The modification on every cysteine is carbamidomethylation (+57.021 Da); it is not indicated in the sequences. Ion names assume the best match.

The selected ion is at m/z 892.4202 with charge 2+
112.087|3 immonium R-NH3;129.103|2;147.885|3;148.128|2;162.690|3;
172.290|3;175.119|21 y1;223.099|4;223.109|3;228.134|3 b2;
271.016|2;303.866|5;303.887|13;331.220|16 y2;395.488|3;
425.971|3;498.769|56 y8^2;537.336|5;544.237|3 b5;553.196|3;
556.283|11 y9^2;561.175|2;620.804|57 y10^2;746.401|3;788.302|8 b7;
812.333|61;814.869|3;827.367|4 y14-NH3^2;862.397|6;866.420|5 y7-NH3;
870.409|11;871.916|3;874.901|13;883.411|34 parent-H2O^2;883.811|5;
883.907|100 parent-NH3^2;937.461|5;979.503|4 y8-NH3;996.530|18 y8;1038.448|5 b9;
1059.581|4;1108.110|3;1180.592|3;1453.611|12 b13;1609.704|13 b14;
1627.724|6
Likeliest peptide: LNSNDEDIHTANERR
Est. probability: 99%
Mods: none | Precursor error: +0.8 ppm | Explained intensity: 67% | Protein: Argininosuccinate lyase (ASL, P04424) | Residues: 81-95 | Protein's organism: Homo sapiens | Neutral mass: 1782.826 Da | Order not shown by the fragments: L1-N2, S3-D5, I8-H9, T10-E13

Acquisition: Source organism: Homo sapiens. The protein sample was treated with trypsin for digestion. MS/MS on Q Exactive, fragmentation by HCD.